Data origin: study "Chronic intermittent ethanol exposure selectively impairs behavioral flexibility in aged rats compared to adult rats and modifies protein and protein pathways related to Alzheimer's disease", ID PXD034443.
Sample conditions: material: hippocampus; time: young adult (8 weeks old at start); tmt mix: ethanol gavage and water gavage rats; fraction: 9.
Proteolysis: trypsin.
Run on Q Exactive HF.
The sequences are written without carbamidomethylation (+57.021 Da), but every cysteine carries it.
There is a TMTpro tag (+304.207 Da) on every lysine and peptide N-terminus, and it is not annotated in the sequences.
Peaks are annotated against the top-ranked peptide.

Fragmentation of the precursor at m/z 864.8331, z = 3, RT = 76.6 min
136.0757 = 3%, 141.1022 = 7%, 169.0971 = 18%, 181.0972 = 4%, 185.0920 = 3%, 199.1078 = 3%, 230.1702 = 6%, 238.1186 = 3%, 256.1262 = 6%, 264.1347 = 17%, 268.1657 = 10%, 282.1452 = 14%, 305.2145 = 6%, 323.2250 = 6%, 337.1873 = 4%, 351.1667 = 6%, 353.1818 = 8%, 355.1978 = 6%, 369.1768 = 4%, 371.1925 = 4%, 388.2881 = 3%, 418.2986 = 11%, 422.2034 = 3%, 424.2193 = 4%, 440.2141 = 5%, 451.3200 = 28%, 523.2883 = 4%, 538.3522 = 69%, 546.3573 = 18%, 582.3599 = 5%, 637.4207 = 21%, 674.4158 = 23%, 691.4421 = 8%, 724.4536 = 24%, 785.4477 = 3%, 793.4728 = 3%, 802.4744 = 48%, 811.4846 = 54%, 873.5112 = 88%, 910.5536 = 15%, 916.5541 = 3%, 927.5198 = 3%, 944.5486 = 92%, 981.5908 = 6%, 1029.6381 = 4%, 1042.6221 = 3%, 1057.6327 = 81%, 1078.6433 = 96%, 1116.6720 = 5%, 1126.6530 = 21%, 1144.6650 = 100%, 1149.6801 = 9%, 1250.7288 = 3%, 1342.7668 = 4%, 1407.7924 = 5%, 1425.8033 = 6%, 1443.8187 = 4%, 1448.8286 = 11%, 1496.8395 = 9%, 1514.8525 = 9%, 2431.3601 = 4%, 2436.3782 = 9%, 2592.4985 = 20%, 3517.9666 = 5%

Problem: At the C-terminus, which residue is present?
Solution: Lysine, symbol K.

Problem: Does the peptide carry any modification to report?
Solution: No.

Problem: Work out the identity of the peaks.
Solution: 141.1022 -> internal AP-CO | 169.0971 -> internal AP | 181.0972 -> internal PT-H2O | 185.0920 -> internal SP | 199.1078 -> internal PT | 268.1657 -> internal PAV | 305.2145 -> whole tag | 355.1978 -> internal PAVS | 371.1925 -> internal PTTA | 418.2986 -> b1 | 451.3200 -> y1 | 538.3522 -> y2 | 546.3573 -> b2 | 637.4207 -> y3 | 674.4158 -> b3 | 724.4536 -> y4 | 785.4477 -> b4-NH3 | 793.4728 -> y5-H2O | 802.4744 -> b4 | 811.4846 -> y5 | 873.5112 -> b5 | 910.5536 -> y6 | 916.5541 -> a6 | 927.5198 -> b6-NH3 | 944.5486 -> b6 | 981.5908 -> y7 | 1029.6381 -> a7 | 1057.6327 -> b7 | 1078.6433 -> y8 | 1116.6720 -> a8 | 1126.6530 -> b8-H2O | 1144.6650 -> b8 | 1149.6801 -> y9 | 1250.7288 -> y10 | 1342.7668 -> b10 | 1425.8033 -> b11-H2O | 1443.8187 -> b11 | 1448.8286 -> y12 | 1496.8395 -> b12-H2O | 1514.8525 -> b12 | 2592.4985 -> prec

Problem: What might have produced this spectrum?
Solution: LQQQAALSPTTAPAVSSVSK
Confidence: 99%